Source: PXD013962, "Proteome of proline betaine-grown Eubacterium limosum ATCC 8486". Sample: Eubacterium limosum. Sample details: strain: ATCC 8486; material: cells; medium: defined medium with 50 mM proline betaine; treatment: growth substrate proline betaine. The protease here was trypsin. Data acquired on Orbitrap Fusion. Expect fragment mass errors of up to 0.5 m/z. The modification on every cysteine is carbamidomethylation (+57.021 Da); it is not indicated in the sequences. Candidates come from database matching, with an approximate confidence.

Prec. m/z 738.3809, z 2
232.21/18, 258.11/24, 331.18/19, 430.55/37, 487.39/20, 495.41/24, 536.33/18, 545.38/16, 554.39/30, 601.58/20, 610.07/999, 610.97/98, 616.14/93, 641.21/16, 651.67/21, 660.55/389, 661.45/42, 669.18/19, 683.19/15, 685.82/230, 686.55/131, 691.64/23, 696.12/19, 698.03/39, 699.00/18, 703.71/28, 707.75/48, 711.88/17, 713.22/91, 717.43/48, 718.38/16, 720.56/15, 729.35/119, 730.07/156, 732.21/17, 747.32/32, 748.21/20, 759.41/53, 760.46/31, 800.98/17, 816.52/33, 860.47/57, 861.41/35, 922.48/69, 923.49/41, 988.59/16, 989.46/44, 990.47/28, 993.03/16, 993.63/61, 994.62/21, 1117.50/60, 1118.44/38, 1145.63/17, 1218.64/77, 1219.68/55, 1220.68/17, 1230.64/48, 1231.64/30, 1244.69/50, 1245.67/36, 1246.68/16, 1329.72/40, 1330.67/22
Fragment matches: y2 +GR 232.21, y5 +DVV 545.38, y7 +VD 759.41, y8 +Y 922.48, y9 +A 993.63, y11 +PQ 1218.64, y11²⁺ 610.07, b3 +GVT 258.11, b6 +PQA 554.39, b7 +Y 717.43, b8 +V 816.52, b11 +DDV 1145.63, b12 +V 1244.69, b6-H2O 536.33, y12²⁺ or y6 660.55, precursor-H2O²⁺ 729.35, b7 iso1 718.38, y7 iso1 760.46, y8 iso1 923.49, y9 iso1 994.62, y11 iso1 1219.68, b12 iso1 1245.67
ID: GVTPQAYVDDVVGR, 99%
Modifications: none
Formula: C64H102N18O22
Calculated mass: 1474.7416 Da
Error: +3.8 ppm
Bonds covered: 8 of 13
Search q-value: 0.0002
Precursor neutral mass: 1474.747 Da